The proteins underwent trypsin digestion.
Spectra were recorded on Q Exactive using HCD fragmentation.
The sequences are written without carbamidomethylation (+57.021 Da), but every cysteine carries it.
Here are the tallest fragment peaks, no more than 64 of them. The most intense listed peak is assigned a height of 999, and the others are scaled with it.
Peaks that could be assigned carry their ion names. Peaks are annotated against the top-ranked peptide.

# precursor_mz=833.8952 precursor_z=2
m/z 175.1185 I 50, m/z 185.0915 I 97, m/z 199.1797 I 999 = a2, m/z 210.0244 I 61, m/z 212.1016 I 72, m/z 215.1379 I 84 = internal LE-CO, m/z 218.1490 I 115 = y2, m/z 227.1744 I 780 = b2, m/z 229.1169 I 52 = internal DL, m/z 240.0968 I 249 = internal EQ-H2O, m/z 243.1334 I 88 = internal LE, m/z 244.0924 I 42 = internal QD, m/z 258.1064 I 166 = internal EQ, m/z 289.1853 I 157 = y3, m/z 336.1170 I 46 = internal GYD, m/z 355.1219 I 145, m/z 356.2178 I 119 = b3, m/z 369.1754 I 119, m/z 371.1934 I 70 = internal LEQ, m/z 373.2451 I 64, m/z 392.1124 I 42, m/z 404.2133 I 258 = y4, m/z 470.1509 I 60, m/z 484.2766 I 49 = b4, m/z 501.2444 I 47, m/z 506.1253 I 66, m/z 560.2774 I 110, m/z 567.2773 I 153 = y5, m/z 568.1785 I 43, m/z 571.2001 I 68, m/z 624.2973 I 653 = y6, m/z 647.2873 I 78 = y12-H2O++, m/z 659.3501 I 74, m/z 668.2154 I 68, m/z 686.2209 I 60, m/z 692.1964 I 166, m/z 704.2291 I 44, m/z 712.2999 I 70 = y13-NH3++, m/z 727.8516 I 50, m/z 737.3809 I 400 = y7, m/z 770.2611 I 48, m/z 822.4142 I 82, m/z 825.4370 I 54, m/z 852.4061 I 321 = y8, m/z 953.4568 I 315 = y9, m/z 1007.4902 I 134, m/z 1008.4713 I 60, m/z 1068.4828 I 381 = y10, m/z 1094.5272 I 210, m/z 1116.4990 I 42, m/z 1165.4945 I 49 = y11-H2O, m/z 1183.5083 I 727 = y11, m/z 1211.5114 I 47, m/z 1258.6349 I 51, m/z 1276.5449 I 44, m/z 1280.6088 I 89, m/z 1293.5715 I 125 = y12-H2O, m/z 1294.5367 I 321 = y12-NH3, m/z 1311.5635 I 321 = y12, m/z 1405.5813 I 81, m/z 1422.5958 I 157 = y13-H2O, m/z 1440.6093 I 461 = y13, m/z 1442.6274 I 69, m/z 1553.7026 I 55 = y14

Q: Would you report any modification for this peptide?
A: Negative.

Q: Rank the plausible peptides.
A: LLEQDDTDLGYDAAK
Match confidence: near certain, 99%

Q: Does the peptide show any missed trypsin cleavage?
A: No, none.